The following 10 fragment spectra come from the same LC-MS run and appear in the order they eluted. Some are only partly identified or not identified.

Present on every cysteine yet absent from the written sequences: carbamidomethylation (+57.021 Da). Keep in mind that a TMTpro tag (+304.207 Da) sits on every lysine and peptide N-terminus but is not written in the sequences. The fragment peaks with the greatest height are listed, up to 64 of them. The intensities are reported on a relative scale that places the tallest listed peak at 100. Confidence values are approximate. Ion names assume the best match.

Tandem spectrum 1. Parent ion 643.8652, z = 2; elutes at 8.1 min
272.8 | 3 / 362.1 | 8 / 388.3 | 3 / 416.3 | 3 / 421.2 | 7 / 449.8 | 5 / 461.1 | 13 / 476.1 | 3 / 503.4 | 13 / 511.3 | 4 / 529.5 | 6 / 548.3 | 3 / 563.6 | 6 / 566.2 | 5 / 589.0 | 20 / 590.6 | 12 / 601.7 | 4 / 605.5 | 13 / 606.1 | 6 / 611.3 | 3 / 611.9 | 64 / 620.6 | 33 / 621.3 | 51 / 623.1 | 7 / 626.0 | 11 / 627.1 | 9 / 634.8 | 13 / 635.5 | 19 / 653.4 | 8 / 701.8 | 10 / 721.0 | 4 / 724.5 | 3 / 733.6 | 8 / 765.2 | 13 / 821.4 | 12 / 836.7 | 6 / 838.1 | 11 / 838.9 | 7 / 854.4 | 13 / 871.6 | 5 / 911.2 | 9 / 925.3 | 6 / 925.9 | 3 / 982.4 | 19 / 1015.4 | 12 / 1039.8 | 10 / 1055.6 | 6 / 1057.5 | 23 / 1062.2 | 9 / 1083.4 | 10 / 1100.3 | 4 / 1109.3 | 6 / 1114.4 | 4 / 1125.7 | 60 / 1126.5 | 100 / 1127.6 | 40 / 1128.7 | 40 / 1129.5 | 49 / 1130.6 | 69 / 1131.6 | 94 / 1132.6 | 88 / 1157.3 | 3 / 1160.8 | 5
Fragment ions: 566.2 -> y2, 653.4 -> y3, 724.5 -> y4, 362.1 -> b1, 548.3 -> y2-H2O, 821.4 -> y5-NH3, 421.2 -> a2, 634.8 -> prec-H2O++
Proposed sequence: GSNASS[+27.9949]K
Probability correct: 40%
Close rivals: -

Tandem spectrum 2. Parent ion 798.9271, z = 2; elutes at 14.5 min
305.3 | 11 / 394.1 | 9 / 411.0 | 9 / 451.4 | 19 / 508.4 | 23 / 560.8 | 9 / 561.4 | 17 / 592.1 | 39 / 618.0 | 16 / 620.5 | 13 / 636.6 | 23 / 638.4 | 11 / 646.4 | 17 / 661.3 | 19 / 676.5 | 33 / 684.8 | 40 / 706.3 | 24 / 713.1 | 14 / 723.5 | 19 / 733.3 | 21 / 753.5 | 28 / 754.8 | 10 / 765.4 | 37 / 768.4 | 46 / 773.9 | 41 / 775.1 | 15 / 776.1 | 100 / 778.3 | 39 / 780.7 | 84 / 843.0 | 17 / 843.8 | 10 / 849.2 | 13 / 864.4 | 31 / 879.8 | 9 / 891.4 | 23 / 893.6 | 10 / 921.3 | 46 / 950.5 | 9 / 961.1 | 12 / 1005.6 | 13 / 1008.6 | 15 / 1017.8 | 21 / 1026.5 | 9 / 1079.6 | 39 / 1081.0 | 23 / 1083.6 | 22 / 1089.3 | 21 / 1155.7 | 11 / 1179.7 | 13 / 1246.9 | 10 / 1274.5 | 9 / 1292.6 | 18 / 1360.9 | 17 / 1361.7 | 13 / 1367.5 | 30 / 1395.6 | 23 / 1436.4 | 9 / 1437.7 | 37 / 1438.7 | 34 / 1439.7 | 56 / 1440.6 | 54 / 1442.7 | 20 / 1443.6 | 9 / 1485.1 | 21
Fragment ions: 451.4 -> y1, 508.4 -> y2, 676.5 -> y4, 733.3 -> y5, 891.4 -> y7, 1005.6 -> y9, 560.8 -> y10++, 592.1 -> b3, 706.3 -> b5, 864.4 -> b7, 921.3 -> b8, 1089.3 -> b10
Proposed sequence: S[+27.9949]GDGGSAGPAGK
Probability correct: 85%
Close rivals: -
Modifications: formylation on S1; Chemical formula: C54[13C]14H111N15[15N]4O24; Precursor mass error: -0.2 ppm; Explained intensity: 20%; Bonds covered: 7 of 11; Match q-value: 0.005; From protein: Protein CDV3 (Cdv3, Q4VAA2)

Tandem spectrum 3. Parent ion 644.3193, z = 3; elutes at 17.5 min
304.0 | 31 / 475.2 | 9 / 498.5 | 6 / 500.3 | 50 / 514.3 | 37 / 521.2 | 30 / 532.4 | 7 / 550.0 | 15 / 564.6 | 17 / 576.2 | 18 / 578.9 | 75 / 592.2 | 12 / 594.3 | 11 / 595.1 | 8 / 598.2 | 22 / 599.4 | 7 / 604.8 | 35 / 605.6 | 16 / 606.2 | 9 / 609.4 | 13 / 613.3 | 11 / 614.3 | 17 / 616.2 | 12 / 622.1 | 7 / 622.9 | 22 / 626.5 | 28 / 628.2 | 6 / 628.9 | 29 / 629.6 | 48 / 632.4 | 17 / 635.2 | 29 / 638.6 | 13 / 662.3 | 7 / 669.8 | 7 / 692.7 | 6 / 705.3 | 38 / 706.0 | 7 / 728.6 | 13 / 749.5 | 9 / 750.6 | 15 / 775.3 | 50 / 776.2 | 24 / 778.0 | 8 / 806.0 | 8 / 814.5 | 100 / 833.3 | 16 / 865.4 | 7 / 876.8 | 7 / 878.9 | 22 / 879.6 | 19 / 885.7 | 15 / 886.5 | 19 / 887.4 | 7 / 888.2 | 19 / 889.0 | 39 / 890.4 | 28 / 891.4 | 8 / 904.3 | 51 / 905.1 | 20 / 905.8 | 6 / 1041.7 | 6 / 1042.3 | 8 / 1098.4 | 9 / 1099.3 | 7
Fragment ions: 304.0 -> y2, 775.3 -> y6, 904.3 -> y7, 521.2 -> y8++, 1098.4 -> y9, 550.0 -> y9++, 728.6 -> y12++, 475.2 -> b2, 576.2 -> b3, 705.3 -> b4, 833.3 -> b5, 890.4 -> b6, 514.3 -> b7++, 578.9 -> b8++, 635.2 -> b9++, 692.7 -> b10++, 814.5 -> b12++, 878.9 -> b13++, 604.8 -> y10-H2O++, 626.5 -> b9-H2O++, 776.2 -> y6 13C, 891.4 -> b6 13C, 905.1 -> y7 13C, 1099.3 -> y9 13C
Proposed sequence: AVTEQGHELS[+27.9949]NEER
Probability correct: 90%
Close rivals: -
Modifications: formylation on S10; Chemical formula: C73[13C]7H128N22[15N]2O31; Precursor mass error: +0.4 ppm; Explained intensity: 55%; Bonds covered: 11 of 13; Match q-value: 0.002; From protein: 14-3-3 protein beta/alpha (Ywhab, Q9CQV8)

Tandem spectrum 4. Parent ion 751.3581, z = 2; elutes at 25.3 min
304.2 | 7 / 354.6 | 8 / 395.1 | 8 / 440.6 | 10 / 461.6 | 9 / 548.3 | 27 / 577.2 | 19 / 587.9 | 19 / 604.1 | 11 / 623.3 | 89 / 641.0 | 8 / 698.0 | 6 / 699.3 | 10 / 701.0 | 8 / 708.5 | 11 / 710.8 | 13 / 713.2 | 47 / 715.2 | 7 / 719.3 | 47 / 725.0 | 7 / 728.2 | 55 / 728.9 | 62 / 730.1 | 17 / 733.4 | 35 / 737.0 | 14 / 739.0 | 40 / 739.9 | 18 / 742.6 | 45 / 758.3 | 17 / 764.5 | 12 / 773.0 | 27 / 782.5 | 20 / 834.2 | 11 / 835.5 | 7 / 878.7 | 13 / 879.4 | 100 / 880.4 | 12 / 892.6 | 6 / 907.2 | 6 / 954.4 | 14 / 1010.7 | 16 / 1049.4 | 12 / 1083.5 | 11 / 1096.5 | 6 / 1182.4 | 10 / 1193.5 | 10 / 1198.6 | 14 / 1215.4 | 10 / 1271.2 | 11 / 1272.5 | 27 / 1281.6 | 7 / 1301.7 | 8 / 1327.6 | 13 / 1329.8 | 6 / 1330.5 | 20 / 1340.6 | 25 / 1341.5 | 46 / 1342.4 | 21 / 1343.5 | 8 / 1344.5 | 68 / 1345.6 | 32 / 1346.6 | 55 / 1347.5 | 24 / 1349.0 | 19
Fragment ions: 623.3 -> y5, 954.4 -> y8, 1083.5 -> y9, 548.3 -> b3, 764.5 -> b5, 879.4 -> b6, 1327.6 -> b10, 1096.5 -> b8-NH3, 742.6 -> prec-H2O++, 880.4 -> b6 13C
Proposed sequence: GGESEDFSS[+27.9949]VR
Probability correct: 60%
Close rivals: GGESEDFS[+27.9949]SVR (25%)
From protein: Acyl-CoA-binding domain-containing protein 5 (Acbd5, Q5XG73)

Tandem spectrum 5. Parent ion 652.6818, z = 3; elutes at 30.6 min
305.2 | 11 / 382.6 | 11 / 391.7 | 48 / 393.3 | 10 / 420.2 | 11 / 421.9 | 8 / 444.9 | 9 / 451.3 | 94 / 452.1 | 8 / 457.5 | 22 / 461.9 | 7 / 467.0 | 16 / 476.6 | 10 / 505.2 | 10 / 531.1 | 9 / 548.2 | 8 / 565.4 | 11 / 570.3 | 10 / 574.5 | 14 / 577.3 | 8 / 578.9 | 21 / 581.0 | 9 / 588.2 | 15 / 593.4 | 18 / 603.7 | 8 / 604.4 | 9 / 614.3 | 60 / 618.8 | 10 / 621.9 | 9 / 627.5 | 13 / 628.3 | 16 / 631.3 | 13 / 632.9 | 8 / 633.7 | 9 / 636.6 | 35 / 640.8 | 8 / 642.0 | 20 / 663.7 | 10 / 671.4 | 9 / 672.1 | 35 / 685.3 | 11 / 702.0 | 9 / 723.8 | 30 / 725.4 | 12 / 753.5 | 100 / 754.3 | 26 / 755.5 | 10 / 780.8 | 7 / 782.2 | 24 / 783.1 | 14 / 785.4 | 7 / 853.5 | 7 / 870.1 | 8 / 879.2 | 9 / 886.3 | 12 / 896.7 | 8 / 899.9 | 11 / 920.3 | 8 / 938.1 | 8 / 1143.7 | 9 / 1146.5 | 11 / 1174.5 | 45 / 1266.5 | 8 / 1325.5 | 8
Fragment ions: 451.3 -> y1, 614.3 -> y2, 782.2 -> y4, 391.7 -> y4++, 577.3 -> y7++, 420.2 -> b1, 588.2 -> b3, 531.1 -> b7++, 1174.5 -> b8, 636.6 -> b9++, 672.1 -> b10++, 753.5 -> b11++, 570.3 -> b3-H2O, 785.4 -> b5-H2O, 578.9 -> b8-H2O++, 783.1 -> y4 13C
Proposed sequence: S[+27.9949]PANTQENPAYK
Probability correct: 70%
Close rivals: SPANT[+27.9949]QENPAYK (15%)
From protein: Peroxisomal acyl-coenzyme A oxidase 2 (Acox2, Q9QXD1)

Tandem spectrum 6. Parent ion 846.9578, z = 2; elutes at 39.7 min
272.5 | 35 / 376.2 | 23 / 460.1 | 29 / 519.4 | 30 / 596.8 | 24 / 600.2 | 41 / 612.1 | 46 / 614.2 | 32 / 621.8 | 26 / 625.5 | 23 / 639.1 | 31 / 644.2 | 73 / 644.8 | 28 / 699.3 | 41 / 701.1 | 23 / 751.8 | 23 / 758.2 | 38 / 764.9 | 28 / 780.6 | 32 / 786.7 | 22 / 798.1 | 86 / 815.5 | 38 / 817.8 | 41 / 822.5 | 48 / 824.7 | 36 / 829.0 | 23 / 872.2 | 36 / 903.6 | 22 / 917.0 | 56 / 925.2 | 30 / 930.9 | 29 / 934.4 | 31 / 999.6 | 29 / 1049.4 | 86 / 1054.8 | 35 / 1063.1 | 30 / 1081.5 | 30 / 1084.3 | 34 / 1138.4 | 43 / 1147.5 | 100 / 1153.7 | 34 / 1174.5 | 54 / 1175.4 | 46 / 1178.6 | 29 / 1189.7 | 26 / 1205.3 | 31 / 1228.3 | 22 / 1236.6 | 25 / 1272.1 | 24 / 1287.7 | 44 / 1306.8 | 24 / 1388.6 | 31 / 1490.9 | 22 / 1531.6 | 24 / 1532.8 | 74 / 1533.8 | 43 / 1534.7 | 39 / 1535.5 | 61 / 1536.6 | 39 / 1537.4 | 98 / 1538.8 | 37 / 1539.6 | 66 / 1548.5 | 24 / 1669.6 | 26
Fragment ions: 644.2 -> y6, 1174.5 -> y11, 1287.7 -> y12, 519.4 -> b2, 934.4 -> b6, 1049.4 -> b7, 1178.6 -> b8, 1490.9 -> b11, 1175.4 -> y11 13C
Proposed sequence: TITVSQDEGVRPS
Probability correct: 70%
Close rivals: -

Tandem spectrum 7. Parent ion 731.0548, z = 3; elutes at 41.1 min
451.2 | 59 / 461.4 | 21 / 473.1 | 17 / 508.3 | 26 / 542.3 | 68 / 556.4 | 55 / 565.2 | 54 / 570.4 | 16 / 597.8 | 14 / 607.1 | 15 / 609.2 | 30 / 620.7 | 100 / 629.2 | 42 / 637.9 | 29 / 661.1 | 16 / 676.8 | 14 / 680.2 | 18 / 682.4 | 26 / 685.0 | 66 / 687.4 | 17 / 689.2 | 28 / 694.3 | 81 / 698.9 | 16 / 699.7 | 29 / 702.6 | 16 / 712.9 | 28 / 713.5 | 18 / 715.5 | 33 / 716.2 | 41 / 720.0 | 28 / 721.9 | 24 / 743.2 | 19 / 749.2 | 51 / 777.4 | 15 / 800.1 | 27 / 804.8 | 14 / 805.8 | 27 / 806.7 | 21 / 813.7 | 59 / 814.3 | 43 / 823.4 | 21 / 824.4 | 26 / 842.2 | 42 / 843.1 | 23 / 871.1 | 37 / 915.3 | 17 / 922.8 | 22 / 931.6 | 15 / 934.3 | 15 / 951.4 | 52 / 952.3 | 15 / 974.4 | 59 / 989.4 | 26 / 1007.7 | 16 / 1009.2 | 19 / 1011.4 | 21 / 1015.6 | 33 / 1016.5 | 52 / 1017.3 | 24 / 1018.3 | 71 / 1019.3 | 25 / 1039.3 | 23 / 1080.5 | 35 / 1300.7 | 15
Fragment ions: 451.2 -> y1, 508.3 -> y2, 565.2 -> y3, 694.3 -> y4, 823.4 -> y5, 951.4 -> y6, 1080.5 -> y7, 609.2 -> y8++, 637.9 -> y9++, 687.4 -> y10++, 915.3 -> y14++, 689.2 -> b4, 974.4 -> b7, 556.4 -> b8++, 620.7 -> b9++, 685.0 -> b10++, 749.2 -> b11++, 813.7 -> b12++, 842.2 -> b13++, 871.1 -> b14++, 934.3 -> y6-NH3, 804.8 -> b12-H2O++, 952.3 -> y6 13C
Proposed sequence: GVEVT[+27.9949]VGHEQEEGGK
Probability correct: 90%
Close rivals: -
Modifications: formylation on T5; Chemical formula: C81[13C]14H153N21[15N]4O33; Precursor mass error: +0.5 ppm; Explained intensity: 48%; Bonds covered: 12 of 14; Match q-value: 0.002

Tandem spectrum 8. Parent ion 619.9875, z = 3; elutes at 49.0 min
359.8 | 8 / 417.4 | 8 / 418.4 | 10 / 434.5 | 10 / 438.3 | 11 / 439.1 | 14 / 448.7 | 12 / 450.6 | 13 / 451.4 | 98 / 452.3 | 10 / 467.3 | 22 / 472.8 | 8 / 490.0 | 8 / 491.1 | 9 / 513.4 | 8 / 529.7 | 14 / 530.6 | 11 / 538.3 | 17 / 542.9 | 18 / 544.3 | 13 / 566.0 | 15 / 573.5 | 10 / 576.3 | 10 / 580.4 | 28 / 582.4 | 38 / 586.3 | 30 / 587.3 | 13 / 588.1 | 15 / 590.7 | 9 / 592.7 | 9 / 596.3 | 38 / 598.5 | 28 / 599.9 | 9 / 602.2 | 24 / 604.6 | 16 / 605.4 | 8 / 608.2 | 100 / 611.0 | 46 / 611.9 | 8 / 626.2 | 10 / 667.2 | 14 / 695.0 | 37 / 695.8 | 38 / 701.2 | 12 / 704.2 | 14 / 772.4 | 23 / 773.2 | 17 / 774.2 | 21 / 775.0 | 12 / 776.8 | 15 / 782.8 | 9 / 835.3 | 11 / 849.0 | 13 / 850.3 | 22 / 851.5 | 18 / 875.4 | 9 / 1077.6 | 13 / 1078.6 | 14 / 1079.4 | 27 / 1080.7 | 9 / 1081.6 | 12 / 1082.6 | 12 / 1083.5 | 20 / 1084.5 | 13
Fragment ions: 451.4 -> y1, 580.4 -> y2, 667.2 -> y3, 448.7 -> y5++, 542.9 -> y7++, 491.1 -> b2, 774.2 -> b4, 875.4 -> b5, 438.3 -> b5++, 596.3 -> b8++, 704.2 -> b10++, 472.8 -> b6-H2O++, 452.3 -> y1 13C, 775.0 -> b4 13C
Proposed sequence: DAPWTSNS[+27.9949]SEK
Probability correct: 40%
Close rivals: DAPWTSNSS[+27.9949]EK (30%); DAPWTS[+27.9949]NSSEK (15%)
From protein: Vigilin (Hdlbp, Q8VDJ3)

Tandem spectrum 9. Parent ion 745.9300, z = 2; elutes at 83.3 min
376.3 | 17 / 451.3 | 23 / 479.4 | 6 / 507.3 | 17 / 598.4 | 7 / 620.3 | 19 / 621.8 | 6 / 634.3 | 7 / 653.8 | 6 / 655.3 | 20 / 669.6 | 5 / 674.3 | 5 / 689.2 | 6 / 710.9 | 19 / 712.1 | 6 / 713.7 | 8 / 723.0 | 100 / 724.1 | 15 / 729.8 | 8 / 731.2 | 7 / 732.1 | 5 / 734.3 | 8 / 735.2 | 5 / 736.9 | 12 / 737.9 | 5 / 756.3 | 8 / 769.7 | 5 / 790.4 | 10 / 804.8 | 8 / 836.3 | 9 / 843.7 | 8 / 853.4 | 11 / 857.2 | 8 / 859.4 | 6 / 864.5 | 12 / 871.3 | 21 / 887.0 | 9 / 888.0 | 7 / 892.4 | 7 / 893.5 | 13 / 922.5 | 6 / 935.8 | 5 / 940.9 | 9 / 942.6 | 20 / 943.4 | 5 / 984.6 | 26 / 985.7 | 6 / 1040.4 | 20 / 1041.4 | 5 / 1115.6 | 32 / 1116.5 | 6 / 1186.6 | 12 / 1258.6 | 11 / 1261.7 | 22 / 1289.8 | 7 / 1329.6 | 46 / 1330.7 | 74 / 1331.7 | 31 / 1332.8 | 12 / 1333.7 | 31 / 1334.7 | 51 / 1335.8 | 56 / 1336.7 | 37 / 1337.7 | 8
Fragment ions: 451.3 -> y1, 598.4 -> y2, 871.3 -> y5, 984.6 -> y6, 1115.6 -> y7, 376.3 -> b1, 507.3 -> b2, 620.3 -> b3, 893.5 -> b6, 1040.4 -> b7, 853.4 -> y5-H2O, 479.4 -> a2, 736.9 -> prec-H2O++, 985.7 -> y6 13C, 1041.4 -> b7 13C, 1116.5 -> y7 13C
Proposed sequence: AMLS[+27.9949]TGFK
Probability correct: 85%
Close rivals: -
Modifications: formylation on S4; Chemical formula: C55[13C]14H113N11[15N]4O18S; Precursor mass error: -0.4 ppm; Explained intensity: 24%; Bonds covered: 5 of 7; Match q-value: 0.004

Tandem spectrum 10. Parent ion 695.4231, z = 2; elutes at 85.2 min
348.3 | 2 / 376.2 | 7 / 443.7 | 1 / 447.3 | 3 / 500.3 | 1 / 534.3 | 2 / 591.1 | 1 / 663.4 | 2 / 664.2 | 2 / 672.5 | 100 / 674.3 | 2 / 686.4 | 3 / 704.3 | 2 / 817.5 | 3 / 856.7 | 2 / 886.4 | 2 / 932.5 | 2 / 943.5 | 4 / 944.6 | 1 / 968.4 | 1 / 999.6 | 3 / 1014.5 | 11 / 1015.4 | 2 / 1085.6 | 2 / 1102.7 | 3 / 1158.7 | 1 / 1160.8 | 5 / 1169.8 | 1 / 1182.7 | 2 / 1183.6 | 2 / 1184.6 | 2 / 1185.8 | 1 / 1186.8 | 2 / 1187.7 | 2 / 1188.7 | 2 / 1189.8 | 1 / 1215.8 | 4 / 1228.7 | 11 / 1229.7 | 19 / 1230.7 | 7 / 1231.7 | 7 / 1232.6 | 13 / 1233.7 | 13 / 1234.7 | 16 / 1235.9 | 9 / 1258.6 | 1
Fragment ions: 856.7 -> y8, 943.5 -> y9, 1014.5 -> y10, 376.2 -> b1, 447.3 -> b2, 534.3 -> b3, 817.5 -> b6, 1102.7 -> b9, 1215.8 -> b10, 348.3 -> a1, 944.6 -> y9 13C, 1015.4 -> y10 13C
Proposed sequence: AASGLLS[+27.9949]IGLR
Probability correct: 35%
Close rivals: -

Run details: The biological source of the sample is Mus musculus. Sample details: material: liver; mixed channels: liver from 8 mouse strains (129S1/SvImJ, A/J, C57BL/6J, CAST/EiJ, NOD/ShiLtJ, NZO/HlLtJ, PWK/PhJ, WSB/EiJ). Proteolysis was carried out with trypsin. The peptide ions were fragmented by CID; the mass spectrometer was Orbitrap Eclipse. Expect fragment mass errors of up to 0.5 m/z.